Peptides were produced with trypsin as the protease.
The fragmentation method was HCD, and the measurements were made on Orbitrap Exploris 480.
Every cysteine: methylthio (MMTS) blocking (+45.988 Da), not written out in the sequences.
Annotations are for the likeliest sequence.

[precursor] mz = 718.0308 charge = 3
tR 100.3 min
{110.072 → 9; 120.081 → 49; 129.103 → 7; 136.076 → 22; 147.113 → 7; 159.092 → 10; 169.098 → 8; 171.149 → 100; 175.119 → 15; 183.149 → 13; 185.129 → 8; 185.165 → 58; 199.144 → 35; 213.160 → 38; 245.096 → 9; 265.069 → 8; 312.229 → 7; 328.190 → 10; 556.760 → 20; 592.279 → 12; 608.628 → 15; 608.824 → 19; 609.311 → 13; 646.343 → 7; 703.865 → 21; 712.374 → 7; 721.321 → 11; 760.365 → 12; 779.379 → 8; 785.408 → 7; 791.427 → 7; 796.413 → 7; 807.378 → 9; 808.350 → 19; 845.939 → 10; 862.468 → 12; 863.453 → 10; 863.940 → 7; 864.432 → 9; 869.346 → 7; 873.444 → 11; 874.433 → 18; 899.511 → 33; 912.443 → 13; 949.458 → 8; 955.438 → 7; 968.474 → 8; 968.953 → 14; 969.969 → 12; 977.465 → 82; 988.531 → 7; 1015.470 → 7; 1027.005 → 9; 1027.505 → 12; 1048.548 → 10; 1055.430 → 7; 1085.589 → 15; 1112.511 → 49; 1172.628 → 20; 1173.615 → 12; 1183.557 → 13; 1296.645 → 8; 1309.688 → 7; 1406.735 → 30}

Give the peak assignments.
immonium H (110.072), immonium W (159.092), a2 (171.149), y1 (175.119), b2 (199.144), y10-H2O++ (646.343), y11++ (703.865), y13++ (796.413), y14++ (845.939), y7 (899.511), y17-H2O++ (968.474), y17-NH3++ (968.953), y17++ (977.465), y18++ (1027.005), y18++ 13C (1027.505), y8 (1085.589), y9 (1172.628), y10 (1309.688), y11 (1406.735)

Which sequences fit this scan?
VVGGCVANPHSWPWQISLR
ID confidence: 90%
Other possibilities: none

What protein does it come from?
Plasminogen (Plg, Q01177), residues 582 to 600.

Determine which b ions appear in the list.
b2.

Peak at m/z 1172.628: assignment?
The signal at m/z 1172.628 is annotated y9: the last 9 residues (SWPWQISLR), charge 1+.